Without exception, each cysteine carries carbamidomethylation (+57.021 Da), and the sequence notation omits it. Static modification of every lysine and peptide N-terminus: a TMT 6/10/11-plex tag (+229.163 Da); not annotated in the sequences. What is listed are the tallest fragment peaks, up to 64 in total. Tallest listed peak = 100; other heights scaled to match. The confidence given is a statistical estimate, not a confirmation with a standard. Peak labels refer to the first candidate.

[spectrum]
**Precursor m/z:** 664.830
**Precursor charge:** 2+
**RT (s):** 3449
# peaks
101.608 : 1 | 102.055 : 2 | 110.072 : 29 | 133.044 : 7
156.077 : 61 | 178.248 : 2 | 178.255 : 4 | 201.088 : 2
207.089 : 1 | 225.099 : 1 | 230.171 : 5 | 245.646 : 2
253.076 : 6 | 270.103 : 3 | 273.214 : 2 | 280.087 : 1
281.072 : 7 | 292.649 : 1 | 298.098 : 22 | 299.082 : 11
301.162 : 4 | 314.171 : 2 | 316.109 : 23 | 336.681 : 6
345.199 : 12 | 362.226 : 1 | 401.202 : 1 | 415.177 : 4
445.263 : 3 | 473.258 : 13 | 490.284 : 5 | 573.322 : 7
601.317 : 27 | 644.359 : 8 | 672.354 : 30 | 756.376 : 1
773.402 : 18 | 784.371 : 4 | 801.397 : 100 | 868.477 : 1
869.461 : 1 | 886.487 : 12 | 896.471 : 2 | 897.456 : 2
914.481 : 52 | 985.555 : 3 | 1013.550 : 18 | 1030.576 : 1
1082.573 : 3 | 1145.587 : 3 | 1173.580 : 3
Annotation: y1 +H = 156.077, y2 +C = 316.109, y3 +V = 415.177, b1 +D = 345.199, b2 +Q = 473.258, b3 +Q = 601.317, b4 +A = 672.354, b5 +E = 801.397, b6 +L = 914.481, b7 +V = 1013.550, b8 +C = 1173.580, y2-18 = 298.098, b5-17 = 784.371, b6-18 = 896.471, b6-17 = 897.456, a2 = 445.263, a3 = 573.322, a4 = 644.359, a5 = 773.402, a6 = 886.487, a7 = 985.555, a8 = 1145.587, internal-AE = 201.088, internal-AEL = 314.171, E immonium = 102.055, H immonium = 110.072, C(cam) immonium = 133.044, cleaved tag = 230.171
Plausible peptides:
1) DQQAELVCH, probability 99%
Elemental formula: C52[13C]4H90N15[15N]O19S
Share of listed intensity explained: 88%
Backbone bonds with an ion: 8 of 8
Protein's organism: Desulfitobacterium hafniense
Peptide ends: one end was not made by the enzyme

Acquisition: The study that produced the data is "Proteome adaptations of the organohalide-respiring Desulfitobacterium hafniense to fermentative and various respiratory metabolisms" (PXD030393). The sample analysed here came from Desulfitobacterium hafniense DCB-2. enzyme=trypsin. The measurements used Orbitrap Fusion Lumos as the mass spectrometer and HCD for fragmentation.